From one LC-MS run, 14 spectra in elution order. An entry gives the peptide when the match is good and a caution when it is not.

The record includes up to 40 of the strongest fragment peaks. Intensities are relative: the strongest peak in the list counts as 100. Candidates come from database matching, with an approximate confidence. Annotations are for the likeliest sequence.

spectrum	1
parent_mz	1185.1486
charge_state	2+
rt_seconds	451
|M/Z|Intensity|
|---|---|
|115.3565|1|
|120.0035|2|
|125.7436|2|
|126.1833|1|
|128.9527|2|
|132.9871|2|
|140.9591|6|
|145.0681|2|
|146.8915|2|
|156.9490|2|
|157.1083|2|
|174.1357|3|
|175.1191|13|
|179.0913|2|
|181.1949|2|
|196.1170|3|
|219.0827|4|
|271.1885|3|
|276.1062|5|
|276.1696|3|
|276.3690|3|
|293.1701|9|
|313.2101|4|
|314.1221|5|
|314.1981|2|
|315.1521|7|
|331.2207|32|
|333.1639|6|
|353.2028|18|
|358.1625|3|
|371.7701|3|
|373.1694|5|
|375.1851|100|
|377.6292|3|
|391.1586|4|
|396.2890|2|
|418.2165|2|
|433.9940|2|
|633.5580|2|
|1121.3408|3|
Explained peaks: -
Top candidate: not identified

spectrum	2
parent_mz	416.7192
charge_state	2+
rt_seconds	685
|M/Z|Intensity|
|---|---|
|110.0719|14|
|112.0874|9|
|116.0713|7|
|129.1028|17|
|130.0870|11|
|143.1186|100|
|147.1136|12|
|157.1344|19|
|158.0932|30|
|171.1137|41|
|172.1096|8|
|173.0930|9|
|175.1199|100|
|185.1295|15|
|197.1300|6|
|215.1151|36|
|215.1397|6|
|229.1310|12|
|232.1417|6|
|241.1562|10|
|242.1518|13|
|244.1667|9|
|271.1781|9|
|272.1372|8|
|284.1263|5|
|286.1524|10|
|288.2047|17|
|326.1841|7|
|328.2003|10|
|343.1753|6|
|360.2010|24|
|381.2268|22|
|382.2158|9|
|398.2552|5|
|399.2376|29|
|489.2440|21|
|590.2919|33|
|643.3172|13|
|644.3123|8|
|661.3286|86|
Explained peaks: -
Top candidate: none found

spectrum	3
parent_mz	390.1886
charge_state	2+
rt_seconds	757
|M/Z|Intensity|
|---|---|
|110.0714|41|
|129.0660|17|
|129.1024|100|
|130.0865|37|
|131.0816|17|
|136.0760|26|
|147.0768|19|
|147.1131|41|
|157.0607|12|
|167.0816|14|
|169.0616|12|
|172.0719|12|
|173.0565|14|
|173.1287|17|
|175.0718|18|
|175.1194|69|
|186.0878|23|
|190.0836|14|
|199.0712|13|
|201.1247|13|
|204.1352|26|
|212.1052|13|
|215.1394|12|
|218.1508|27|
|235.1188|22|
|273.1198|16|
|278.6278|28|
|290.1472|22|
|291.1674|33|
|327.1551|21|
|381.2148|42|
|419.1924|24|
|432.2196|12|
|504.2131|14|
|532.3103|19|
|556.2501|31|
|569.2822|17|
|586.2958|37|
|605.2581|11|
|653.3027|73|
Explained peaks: -
Top candidate: unassigned

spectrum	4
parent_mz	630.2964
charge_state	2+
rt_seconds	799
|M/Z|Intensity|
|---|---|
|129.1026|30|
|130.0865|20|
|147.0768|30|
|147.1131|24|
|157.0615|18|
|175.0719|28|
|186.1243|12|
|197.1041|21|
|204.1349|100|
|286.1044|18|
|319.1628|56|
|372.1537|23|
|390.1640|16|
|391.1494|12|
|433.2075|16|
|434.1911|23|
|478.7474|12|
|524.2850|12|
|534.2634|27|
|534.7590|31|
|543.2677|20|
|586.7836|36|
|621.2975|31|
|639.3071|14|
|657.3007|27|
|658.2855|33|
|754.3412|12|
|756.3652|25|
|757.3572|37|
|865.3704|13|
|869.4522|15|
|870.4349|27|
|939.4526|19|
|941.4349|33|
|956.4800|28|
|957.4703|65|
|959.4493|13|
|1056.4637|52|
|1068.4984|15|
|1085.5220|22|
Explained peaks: 147.1131 -> y1 +K | 1085.5220 -> y11 | 543.2677 -> y11(2+) | 586.7836 -> y12(2+) +S | 175.0719 -> b2 +SS | 434.1911 -> b5 +TAS | 129.1026 -> y1-H2O | 130.0865 -> y1-NH3 | 1068.4984 -> y11-NH3 | 534.2634 -> y11-H2O(2+) | 534.7590 -> y11-NH3(2+) | 157.0615 -> b2-H2O | 147.0768 -> a2 | 621.2975 -> precursor-H2O(2+)
Top candidate: SSTASSSPHSSPK
Match probability: 0.35
Alternative assignments: something unlisted 0.65

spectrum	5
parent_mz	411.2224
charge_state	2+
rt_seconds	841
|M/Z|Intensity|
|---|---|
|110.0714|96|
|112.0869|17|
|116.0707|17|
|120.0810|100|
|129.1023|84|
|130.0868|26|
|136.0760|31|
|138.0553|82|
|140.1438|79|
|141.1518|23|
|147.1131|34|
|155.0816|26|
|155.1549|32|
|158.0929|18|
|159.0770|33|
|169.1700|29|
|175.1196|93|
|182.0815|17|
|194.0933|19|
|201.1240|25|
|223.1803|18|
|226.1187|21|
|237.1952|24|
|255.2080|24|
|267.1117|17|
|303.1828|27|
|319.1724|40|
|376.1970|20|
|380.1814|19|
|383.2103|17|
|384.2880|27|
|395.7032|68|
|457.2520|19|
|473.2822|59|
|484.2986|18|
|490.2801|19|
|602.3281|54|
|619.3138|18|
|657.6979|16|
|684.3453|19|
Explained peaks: -
Top candidate: no reliable match

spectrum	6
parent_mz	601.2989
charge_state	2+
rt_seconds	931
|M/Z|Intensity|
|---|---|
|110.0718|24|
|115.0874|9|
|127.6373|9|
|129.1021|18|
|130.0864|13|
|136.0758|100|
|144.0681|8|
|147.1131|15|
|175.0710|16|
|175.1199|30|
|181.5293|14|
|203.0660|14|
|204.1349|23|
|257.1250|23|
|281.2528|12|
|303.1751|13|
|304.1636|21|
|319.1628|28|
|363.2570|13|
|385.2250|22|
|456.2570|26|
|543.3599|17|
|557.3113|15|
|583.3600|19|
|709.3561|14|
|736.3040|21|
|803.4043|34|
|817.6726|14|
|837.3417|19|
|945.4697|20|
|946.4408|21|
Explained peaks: 175.1199 -> y1 +R | 303.1751 -> y2 +Q | 803.4043 -> y8 | 945.4697 -> y10 +AA | 257.1250 -> b3 +AGQ
Top candidate: AGQAAGGGELSQR
Match probability: 0.70
Alternative assignments: something unlisted 0.30

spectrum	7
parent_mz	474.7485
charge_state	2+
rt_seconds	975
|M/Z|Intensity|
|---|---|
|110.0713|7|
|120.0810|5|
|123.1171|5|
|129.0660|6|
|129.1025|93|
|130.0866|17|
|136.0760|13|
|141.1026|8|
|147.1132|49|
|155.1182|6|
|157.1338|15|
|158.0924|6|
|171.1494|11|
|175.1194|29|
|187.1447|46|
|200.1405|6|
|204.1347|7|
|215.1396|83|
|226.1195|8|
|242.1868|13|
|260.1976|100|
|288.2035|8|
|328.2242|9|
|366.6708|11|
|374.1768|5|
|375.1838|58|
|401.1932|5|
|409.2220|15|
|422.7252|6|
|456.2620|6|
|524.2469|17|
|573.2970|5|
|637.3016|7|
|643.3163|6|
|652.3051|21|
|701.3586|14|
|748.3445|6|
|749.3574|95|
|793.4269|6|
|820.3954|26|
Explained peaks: 175.1194 -> y1 +R | 409.2220 -> y3 +SF | 524.2469 -> y4 +D | 652.3051 -> y5 +Q | 749.3574 -> y6 +P | 375.1838 -> y6(2+) | 820.3954 -> y7 +A | 200.1405 -> b2 +KA | 158.0924 -> y1-NH3 | 366.6708 -> y6-NH3(2+) | 120.0810 -> imm. F
Top candidate: KAPQDSFR
Match probability: 0.98
Alternative assignments: none found
Modifications: none
Mass error: -0.0 ppm
Cleavages seen: 6 of 7
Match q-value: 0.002
Residues whose order the peaks leave open: S6-F7

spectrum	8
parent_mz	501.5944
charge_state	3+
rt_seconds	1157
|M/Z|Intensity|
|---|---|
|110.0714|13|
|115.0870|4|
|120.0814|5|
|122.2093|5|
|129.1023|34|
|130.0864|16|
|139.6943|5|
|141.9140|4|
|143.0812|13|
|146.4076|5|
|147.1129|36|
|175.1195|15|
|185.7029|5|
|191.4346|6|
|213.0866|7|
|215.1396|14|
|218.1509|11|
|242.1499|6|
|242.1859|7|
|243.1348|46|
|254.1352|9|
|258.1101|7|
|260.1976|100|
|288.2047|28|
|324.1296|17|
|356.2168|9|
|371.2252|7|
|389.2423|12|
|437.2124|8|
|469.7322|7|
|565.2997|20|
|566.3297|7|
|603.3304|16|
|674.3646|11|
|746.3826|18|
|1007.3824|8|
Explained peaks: -
Top candidate: no confident match

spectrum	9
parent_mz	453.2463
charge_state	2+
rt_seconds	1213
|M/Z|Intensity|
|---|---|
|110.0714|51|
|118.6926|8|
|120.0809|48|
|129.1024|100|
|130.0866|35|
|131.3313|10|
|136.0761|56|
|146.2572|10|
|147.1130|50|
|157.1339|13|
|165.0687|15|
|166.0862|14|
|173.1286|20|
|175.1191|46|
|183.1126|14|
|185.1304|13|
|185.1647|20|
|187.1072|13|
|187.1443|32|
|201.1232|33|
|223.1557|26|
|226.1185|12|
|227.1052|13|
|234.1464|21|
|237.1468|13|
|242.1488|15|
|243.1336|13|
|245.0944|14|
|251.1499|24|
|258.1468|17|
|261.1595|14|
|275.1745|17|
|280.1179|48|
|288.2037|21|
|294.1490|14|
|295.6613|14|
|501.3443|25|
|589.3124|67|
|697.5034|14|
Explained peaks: -
Top candidate: no reliable match

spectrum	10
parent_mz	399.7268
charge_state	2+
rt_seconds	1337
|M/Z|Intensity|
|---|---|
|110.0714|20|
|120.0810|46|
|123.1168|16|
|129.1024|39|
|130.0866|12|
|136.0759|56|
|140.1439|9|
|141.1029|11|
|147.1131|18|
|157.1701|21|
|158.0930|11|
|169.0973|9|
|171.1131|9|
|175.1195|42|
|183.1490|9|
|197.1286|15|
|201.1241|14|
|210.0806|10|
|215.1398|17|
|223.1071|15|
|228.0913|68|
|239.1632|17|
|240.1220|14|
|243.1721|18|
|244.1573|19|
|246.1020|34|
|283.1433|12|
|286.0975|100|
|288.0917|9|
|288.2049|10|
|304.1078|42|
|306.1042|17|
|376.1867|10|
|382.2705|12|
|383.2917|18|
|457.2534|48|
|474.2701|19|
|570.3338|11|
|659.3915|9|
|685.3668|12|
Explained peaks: 175.1195 -> y1 +R | 457.2534 -> y4 +PAN | 570.3338 -> y5 +I | 685.3668 -> y6 +D | 158.0930 -> y1-NH3 | 201.1241 -> a2
Top candidate: IDIPANR
Match probability: 0.80
Alternative assignments: something unlisted 0.20

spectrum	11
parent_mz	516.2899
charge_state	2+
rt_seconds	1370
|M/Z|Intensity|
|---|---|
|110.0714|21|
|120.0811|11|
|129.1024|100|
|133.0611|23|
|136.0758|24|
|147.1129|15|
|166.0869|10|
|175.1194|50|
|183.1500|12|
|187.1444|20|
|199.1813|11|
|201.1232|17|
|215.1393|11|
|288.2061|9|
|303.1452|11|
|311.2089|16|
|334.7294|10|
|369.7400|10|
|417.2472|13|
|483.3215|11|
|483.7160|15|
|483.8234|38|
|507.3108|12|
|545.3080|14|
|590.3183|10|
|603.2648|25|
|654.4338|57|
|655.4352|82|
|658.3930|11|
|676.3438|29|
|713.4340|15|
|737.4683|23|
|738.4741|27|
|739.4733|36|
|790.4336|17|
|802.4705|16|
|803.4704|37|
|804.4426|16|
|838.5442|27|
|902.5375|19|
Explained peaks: -
Top candidate: unidentified

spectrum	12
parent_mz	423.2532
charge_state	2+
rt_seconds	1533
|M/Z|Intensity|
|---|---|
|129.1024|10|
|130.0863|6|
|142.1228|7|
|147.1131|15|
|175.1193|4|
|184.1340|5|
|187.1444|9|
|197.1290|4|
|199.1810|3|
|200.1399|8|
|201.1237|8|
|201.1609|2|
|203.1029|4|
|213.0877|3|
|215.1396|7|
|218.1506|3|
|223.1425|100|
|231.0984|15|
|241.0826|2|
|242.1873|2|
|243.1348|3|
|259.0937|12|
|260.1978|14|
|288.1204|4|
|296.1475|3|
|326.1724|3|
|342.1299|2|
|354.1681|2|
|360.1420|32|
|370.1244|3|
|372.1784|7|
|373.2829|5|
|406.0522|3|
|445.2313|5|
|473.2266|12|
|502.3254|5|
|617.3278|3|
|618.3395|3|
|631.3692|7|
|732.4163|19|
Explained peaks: 147.1131 -> y1 +K | 260.1978 -> y2 +I | 373.2829 -> y3 +I | 502.3254 -> y4 +E | 631.3692 -> y5 +E | 732.4163 -> y6 +T | 215.1396 -> b2 +IT | 473.2266 -> b4 +EE | 129.1024 -> y1-H2O | 130.0863 -> y1-NH3 | 242.1873 -> y2-H2O | 197.1290 -> b2-H2O | 326.1724 -> b3-H2O | 187.1444 -> a2 | 445.2313 -> a4 | 342.1299 -> internal-TEE-H2O | 354.1681 -> internal-EEI-H2O | 360.1420 -> internal-TEE | 372.1784 -> internal-EEI
Top candidate: ITEEIIK
Match probability: 0.98
Alternative assignments: none found
Modifications: none
Mass error: +1.5 ppm
Cleavages seen: 6 of 6
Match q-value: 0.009
Residues whose order the peaks leave open: none

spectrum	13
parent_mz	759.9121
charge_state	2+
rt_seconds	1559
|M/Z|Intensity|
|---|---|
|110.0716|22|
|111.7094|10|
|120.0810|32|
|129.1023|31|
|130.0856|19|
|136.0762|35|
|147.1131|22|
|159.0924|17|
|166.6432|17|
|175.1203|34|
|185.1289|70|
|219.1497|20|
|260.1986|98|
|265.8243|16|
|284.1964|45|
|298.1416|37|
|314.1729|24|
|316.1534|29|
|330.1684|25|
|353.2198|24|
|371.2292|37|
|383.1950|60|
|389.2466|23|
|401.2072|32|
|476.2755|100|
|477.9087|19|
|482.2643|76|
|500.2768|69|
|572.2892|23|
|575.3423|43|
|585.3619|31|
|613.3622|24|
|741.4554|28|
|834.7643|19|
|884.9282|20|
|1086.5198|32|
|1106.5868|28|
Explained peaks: -
Top candidate: unknown

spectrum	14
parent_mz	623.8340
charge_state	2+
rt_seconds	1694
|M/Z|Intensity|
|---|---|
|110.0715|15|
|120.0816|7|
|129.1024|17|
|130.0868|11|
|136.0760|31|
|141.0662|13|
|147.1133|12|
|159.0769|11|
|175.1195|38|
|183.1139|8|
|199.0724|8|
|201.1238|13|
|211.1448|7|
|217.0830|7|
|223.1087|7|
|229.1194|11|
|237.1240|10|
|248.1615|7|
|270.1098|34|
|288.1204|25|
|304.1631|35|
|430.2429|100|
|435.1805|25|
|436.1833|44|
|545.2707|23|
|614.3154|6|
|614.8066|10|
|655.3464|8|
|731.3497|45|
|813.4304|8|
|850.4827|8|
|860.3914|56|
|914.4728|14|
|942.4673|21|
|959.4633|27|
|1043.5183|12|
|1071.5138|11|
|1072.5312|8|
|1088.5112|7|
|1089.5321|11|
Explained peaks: -
Top candidate: not identified

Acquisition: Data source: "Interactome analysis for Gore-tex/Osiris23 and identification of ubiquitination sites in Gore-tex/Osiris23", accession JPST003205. Derived from Drosophila melanogaster. Conditions of this sample: strain: Schneider 2 (S2) cells; material: cultured cells; medium: Sf-900II serum-free medium. Enzyme used for proteolysis: trypsin.